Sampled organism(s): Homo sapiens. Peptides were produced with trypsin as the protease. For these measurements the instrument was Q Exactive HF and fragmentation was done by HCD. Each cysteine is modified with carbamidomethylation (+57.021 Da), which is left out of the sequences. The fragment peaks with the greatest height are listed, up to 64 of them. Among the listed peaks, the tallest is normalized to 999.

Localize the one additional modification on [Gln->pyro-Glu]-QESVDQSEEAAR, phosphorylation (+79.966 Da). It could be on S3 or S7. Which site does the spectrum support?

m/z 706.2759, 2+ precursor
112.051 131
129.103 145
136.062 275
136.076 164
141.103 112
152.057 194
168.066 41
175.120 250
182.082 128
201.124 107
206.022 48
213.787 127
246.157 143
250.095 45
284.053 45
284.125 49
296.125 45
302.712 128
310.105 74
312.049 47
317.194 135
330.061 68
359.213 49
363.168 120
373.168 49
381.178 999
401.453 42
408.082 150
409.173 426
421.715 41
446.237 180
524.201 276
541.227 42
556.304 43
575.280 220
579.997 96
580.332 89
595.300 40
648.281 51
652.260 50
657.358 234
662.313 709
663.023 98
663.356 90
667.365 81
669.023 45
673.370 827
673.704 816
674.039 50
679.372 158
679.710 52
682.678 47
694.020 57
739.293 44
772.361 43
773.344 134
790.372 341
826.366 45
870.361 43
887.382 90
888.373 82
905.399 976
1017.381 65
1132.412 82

The modification sits at S3, so the peptide is [Gln->pyro-Glu]-QES[Phospho]VDQSEEAAR. y6 at 662.313, y7 at 790.372 and y8 at 905.399 can be matched with the modification on S3, but not with it on S7.

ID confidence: firm, 99%
Assigned peaks:
ion	m/z
y1	175.120
y2	246.157
b3-H3PO4	310.105
y3	317.194
b3	408.082
b4-H3PO4	409.173
y4	446.237
b5-H3PO4	524.201
y5	575.280
b6-H3PO4	652.260
y6	662.313
b7-H3PO4	739.293
y7-H2O	772.361
y7-NH3	773.344
y7	790.372
y8-H2O	887.382
y8-NH3	888.373
y8	905.399